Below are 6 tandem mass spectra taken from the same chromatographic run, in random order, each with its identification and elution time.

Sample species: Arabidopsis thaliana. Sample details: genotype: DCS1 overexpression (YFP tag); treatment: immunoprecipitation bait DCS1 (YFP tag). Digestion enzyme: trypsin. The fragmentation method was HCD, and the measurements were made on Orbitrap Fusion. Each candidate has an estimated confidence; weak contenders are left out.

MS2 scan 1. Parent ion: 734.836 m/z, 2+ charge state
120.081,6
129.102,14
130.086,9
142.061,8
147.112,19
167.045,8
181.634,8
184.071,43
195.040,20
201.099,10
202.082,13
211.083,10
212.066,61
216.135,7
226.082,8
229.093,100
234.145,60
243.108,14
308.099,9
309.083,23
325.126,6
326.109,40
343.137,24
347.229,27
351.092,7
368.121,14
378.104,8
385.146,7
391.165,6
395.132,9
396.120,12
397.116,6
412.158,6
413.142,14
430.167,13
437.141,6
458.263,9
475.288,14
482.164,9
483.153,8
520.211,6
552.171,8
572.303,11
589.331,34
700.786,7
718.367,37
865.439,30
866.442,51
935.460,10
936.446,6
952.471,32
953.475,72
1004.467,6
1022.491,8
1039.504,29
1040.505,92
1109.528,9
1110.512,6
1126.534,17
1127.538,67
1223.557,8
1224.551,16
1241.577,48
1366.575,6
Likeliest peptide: NNNSSSFENQLSK
Assignment confidence: 99%
Runners-up: n/a
Ion assignments: 147.112 is y1, 234.145 is y2, 347.229 is y3, 475.288 is y4, 589.331 is y5, 718.367 is y6, 865.439 is y7, 952.471 is y8, 1039.504 is y9, 1126.534 is y10, 229.093 is b2, 343.137 is b3, 430.167 is b4, 129.102 is y1-18, 130.086 is y1-17, 216.135 is y2-18, 458.263 is y4-17, 572.303 is y5-17, 1223.557 is y11-17, 211.083 is b2-18, 212.066 is b2-17, 325.126 is b3-18, 326.109 is b3-17, 412.158 is b4-18, 413.142 is b4-17, 201.099 is a2, 184.071 is internal-NS-18, 202.082 is internal-NS, 243.108 is internal-NQ, 120.081 is imm F
RT: 35.0 min

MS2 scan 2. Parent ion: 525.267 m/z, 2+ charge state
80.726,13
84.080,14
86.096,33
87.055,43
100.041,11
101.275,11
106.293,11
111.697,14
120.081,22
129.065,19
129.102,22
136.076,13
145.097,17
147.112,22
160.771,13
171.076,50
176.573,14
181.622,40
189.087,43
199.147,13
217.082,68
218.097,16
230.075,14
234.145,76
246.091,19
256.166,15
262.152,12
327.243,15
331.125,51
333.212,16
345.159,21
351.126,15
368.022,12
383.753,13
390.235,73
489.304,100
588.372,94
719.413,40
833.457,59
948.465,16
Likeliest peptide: TDNMVVGVSK
Assignment confidence: 99%
Runners-up: n/a
Ion assignments: 147.112 is y1, 234.145 is y2, 333.212 is y3, 390.235 is y4, 489.304 is y5, 588.372 is y6, 719.413 is y7, 833.457 is y8, 217.082 is b2, 331.125 is b3, 129.102 is y1-18, 189.087 is a2, 218.097 is internal-NM-28, 230.075 is internal-DN, 246.091 is internal-NM, 256.166 is internal-VVG, 345.159 is internal-NMV, 84.080 is imm K-17, 87.055 is imm N
RT: 33.7 min

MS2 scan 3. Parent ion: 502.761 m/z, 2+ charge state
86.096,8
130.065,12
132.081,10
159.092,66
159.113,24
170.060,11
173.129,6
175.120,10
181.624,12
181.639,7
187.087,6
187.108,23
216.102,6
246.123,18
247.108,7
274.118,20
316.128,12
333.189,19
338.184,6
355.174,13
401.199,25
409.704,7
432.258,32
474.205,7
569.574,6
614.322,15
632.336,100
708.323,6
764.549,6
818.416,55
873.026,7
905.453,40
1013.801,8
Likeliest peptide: VSWEAVSAR
Assignment confidence: 99%
Runners-up: n/a
Ion assignments: 175.120 is y1, 333.189 is y3, 432.258 is y4, 632.336 is y6, 818.416 is y7, 905.453 is y8, 187.108 is b2, 614.322 is y6-18, 401.199 is y7-17^2+, 355.174 is b3-18, 159.113 is a2, 246.123 is internal-SW-28, 274.118 is internal-SW, 316.128 is internal-WE, 159.092 is imm W
RT: 48.1 min

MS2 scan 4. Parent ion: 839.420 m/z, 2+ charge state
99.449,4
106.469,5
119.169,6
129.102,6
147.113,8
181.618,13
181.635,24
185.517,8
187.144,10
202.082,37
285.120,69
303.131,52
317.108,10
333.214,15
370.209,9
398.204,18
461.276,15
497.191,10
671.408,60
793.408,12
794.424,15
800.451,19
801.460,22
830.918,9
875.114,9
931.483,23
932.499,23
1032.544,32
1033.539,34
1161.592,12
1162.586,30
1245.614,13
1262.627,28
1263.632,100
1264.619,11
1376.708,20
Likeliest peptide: SNTITETMEPLGASVK
Assignment confidence: 99%
Runners-up: n/a
Ion assignments: 147.113 is y1, 333.214 is y3, 461.276 is y5, 671.408 is y7, 800.451 is y8, 931.483 is y9, 1032.544 is y10, 1161.592 is y11, 1262.627 is y12, 202.082 is b2, 303.131 is b3, 129.102 is y1-18, 1245.614 is y12-17, 285.120 is b3-18, 398.204 is b4-18, 830.918 is p-17^2+, 1033.539 is y10 13C
RT: 74.6 min

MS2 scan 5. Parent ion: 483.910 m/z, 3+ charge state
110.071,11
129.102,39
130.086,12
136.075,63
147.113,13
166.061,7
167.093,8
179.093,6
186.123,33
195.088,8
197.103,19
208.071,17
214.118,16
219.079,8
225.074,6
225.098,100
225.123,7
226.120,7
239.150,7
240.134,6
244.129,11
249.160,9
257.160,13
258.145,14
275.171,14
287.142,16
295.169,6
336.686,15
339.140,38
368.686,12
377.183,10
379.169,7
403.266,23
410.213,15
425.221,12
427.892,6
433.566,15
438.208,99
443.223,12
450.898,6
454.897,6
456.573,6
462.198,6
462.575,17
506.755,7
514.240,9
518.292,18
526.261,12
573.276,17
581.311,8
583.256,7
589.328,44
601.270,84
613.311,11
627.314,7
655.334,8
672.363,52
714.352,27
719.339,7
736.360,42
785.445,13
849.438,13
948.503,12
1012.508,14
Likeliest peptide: SHNVYIM[Oxidation]ADKQK
Assignment confidence: 99%
Runners-up: n/a
Ion assignments: 147.113 is y1, 275.171 is y2, 403.266 is y3, 518.292 is y4, 589.328 is y5, 295.169 is y5^2+, 736.360 is y6, 368.686 is y6^2+, 849.438 is y7, 425.221 is y7^2+, 1012.508 is y8, 506.755 is y8^2+, 613.311 is y10^2+, 454.897 is y11^3+, 225.098 is b2, 339.140 is b3, 438.208 is b4, 601.270 is b5, 714.352 is b6, 129.102 is y1-18, 130.086 is y1-17, 257.160 is y2-18, 258.145 is y2-17, 672.363 is y6-64, 719.339 is y6-17, 336.686 is y6-64^2+, 785.445 is y7-64, 581.311 is y10-64^2+, 583.256 is b5-18, 197.103 is a2, 410.213 is a4, 573.276 is a5, 462.575 is p-64^3+, 186.123 is internal-NV-28, 214.118 is internal-NV, 219.079 is internal-M[Oxidation]A, 244.129 is internal-DK, 377.183 is internal-NVY, 443.223 is internal-ADKQ, 462.198 is internal-M[Oxidation]ADK, 514.240 is internal-HNVY, 110.071 is imm H, 136.075 is imm Y
RT: 16.2 min

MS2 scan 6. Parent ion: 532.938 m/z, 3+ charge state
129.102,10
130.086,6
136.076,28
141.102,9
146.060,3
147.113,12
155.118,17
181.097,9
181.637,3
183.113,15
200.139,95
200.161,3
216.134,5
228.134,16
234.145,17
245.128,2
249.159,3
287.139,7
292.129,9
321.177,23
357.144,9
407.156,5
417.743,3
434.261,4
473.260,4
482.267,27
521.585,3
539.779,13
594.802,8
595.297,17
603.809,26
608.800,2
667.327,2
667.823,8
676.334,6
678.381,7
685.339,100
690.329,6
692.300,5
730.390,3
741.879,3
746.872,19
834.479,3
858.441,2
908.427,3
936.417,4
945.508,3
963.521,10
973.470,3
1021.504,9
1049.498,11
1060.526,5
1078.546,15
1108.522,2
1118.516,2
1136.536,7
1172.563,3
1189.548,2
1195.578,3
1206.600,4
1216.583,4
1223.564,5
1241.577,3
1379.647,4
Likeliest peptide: NIYQDERPFISSK
Assignment confidence: 99%
Runners-up: n/a
Ion assignments: 147.113 is y1, 234.145 is y2, 321.177 is y3, 434.261 is y4, 678.381 is y6, 834.479 is y7, 417.743 is y7^2+, 963.521 is y8, 482.267 is y8^2+, 1078.546 is y9, 539.779 is y9^2+, 1206.600 is y10, 603.809 is y10^2+, 685.339 is y11^2+, 741.879 is y12^2+, 228.134 is b2, 129.102 is y1-18, 130.086 is y1-17, 216.134 is y2-18, 945.508 is y8-18, 473.260 is y8-18^2+, 594.802 is y10-18^2+, 595.297 is y10-17^2+, 676.334 is y11-18^2+, 200.139 is a2, 245.128 is internal-PF, 292.129 is internal-YQ, 407.156 is internal-YQD, 136.076 is imm Y
RT: 53.6 min